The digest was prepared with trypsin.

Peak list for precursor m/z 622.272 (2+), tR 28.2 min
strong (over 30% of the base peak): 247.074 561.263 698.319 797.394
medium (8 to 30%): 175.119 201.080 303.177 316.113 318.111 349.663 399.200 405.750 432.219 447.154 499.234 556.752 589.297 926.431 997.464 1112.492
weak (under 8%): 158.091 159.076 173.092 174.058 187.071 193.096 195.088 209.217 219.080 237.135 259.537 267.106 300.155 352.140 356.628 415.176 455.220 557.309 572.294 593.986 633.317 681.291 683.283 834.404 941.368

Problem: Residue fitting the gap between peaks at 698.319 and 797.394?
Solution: Here the gap is 99.075, a match for valine (V) with its residue mass of 99.068.

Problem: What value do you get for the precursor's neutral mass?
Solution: It comes to 1242.529 Da, via (m/z − 1.00728) × 2.

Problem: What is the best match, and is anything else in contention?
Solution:
1. MDAEVHEEQR - 0.99

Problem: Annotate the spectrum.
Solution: 158.091 = y1-NH3, 159.076 = int(DA-CO), 175.119 = y1, 187.071 = int(DA), 219.080 = a2, 237.135 = int(VH), 247.074 = b2, 300.155 = int(AEV), 303.177 = y2, 316.113 = int(DAE), 318.111 = b3, 349.663 = y5^2, 399.200 = y6^2, 432.219 = y3, 447.154 = b4, 499.234 = y8^2, 556.752 = y9^2, 561.263 = y4, 681.291 = y5-NH3, 683.283 = b6, 698.319 = y5, 797.394 = y6, 926.431 = y7, 941.368 = b8, 997.464 = y8, 1112.492 = y9

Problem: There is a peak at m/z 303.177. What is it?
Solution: At m/z 303.177 the ion is y2, which denotes the last 2 residues (QR), charge 1+.

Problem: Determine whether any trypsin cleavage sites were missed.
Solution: The peptide contains none.

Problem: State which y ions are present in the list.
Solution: y1, y2, y3, y4, y5, y6, y7, y8 and y9.

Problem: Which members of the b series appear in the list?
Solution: b2, b3, b4, b6 and b8.